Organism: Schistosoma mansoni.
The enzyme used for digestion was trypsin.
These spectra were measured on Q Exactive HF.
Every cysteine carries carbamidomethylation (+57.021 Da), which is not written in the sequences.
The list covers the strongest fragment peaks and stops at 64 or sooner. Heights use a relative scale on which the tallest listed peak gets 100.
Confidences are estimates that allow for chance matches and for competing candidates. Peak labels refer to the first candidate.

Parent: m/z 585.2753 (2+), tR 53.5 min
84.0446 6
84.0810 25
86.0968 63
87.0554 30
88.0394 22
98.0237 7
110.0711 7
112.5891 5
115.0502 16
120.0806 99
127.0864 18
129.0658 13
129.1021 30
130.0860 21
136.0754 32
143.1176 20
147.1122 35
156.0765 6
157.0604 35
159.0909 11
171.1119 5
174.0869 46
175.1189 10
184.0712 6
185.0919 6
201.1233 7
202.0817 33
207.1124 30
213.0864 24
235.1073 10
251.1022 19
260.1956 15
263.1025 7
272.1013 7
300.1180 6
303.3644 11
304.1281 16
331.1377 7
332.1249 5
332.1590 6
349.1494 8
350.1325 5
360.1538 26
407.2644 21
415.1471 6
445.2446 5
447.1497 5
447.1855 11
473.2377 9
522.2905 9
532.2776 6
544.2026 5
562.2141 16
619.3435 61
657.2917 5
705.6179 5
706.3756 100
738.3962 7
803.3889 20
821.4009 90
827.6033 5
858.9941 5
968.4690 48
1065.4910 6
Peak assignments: K-NH3 immonium 84.0810, L/I immonium 86.0968, a1 87.0554, D immonium 88.0394, F immonium 120.0806, y1-H2O 129.1021, y1-NH3 130.0860, y1 147.1122, a2 174.0869, b2-H2O 184.0712, internal-SP 185.0919, b2 202.0817, internal-SF-CO 207.1124, internal-PD 213.0864, internal-SF 235.1073, y2 260.1956, internal-FD 263.1025, internal-DSP 300.1180, b3-H2O 331.1377, b3-NH3 332.1249, b3 349.1494, internal-SFD 350.1325, internal-PDF 360.1538, y3 407.2644, internal-DSPD 415.1471, b4-NH3 447.1497, internal-FDSP 447.1855, internal-PDFL 473.2377, y4 522.2905, y5 619.3435, y6 706.3756, y7-H2O 803.3889, y7 821.4009, y8 968.4690
Leading candidate: NSFDSPDFLK, probability 99%
PTMs: none | Precursor mass error: -3.4 ppm | Matched intensity: 74% | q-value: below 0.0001 | Protein: Nardilysin (M16 family) (A0A3Q0KQL3) | Protein positions: 260-269 | Organism: Schistosoma mansoni | Residues whose order the peaks leave open: N1-S2